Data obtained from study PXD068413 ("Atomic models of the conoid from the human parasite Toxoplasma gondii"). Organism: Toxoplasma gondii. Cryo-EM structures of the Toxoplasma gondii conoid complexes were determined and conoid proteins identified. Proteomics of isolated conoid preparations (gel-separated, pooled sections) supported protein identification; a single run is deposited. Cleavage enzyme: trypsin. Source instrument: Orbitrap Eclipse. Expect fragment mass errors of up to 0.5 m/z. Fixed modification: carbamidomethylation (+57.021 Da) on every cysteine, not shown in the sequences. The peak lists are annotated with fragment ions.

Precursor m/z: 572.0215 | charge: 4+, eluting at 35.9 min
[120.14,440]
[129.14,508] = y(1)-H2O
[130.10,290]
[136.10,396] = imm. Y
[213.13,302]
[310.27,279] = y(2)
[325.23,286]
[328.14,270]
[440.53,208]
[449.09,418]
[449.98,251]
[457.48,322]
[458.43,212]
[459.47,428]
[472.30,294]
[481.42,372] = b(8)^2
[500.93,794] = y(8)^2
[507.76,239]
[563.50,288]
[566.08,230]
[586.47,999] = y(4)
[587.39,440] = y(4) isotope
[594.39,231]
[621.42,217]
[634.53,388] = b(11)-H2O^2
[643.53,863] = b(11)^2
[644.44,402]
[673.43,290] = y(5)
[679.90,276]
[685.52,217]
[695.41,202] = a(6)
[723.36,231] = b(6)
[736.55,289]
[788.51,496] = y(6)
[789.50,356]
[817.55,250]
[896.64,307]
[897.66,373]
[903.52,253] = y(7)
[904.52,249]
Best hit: VYDHAHHTPLNPDDSYLYK, 99%
Modified residues: none
Precursor error: +0.9 ppm
Matched intensity: 46%
Bonds covered: 8 of 18
Precursor neutral mass: 2284.057 Da
Order taken from the database: V1-H6, H7-T8, P9-N11, Y16-L17, Y18-K19